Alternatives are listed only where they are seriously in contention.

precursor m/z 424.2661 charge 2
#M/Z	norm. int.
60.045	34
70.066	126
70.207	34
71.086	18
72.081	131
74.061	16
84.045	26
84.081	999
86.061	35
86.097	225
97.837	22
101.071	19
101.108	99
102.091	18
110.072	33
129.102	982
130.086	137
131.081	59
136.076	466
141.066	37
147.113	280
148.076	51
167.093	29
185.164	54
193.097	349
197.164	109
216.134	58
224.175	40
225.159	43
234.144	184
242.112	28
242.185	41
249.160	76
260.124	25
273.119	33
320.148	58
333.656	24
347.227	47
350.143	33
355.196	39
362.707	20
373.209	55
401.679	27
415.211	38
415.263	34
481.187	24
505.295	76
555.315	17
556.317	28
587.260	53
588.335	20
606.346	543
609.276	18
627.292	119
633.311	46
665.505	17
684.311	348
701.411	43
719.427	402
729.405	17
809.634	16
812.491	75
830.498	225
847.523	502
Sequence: KLTGTISK, 99%
Modified residues: none | Chemical formula: C37H70N10O12 | Error: +0.2 ppm | Organism: Flavobacterium johnsoniae | Precursor neutral mass: 846.518 Da
Marked peaks:
| m/z | ion |
|---|---|
| 60.045 | imm. S |
| 74.061 | imm. T |
| 84.081 | imm. K-NH3 |
| 86.097 | imm. L/I |
| 101.108 | a1 |
| 129.102 | y1-H2O |
| 130.086 | y1-NH3 |
| 147.113 | y1 |
| 216.134 | y2-H2O |
| 224.175 | b2-H2O |
| 225.159 | b2-NH3 |
| 234.144 | y2 |
| 242.112 | internal TGT-H2O |
| 242.185 | b2 |
| 260.124 | internal TGT |
| 347.227 | y3 |
| 373.209 | internal LTGT |
| 415.263 | parent-H2O^2+ |
| 505.295 | y5 |
| 588.335 | y6-H2O |
| 606.346 | y6 |
| 701.411 | b7 |
| 719.427 | y7 |
| 847.523 | parent |

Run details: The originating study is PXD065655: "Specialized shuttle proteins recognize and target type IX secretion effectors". Biological source: Flavobacterium johnsoniae. Digestion protease: trypsin. Acquisition was done on Q Exactive Plus. The software merged each recognised isotope cluster into one peak at charge 1.